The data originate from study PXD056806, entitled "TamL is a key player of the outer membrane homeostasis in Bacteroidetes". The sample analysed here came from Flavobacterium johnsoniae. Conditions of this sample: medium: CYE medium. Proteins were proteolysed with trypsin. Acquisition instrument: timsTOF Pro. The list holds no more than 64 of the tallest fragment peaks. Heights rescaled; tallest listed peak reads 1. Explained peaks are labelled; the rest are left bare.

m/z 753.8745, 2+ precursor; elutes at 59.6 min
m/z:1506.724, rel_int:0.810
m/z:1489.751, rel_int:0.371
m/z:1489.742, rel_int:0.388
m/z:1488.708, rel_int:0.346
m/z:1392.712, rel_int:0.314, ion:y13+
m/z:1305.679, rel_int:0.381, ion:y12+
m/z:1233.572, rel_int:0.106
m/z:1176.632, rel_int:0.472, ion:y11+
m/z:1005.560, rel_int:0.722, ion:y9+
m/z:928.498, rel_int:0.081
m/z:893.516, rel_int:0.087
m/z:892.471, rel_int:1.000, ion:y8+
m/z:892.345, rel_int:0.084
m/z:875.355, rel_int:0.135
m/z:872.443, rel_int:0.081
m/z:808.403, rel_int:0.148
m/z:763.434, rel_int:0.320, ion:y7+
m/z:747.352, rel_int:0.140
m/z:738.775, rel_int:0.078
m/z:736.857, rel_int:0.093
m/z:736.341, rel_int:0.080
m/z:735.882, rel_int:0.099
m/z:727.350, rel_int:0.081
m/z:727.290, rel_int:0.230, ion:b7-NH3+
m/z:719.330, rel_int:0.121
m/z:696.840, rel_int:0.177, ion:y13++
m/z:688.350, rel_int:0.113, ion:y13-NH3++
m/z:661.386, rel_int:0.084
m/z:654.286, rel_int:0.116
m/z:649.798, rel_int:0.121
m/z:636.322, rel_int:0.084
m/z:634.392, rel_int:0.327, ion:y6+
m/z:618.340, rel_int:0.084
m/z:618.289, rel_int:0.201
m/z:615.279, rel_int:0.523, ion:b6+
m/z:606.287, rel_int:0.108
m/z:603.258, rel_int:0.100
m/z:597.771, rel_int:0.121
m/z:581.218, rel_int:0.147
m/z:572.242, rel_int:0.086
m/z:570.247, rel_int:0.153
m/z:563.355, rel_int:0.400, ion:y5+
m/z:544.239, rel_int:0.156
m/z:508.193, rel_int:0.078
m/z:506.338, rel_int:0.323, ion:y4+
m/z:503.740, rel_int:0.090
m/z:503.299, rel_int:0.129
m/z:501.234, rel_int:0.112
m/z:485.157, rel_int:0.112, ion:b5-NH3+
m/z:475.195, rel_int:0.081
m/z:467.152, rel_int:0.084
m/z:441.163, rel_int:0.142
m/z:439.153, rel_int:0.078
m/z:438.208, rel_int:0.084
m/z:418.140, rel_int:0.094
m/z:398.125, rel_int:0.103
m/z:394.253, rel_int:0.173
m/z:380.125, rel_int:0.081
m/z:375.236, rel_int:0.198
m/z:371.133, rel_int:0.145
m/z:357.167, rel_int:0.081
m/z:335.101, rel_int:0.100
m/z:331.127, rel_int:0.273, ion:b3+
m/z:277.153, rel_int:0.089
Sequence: NSEGNLEEAGLFVK (99%)
Formula: C65H103N17O24
Bond coverage: 9 of 13
Observed mass: 1505.734 Da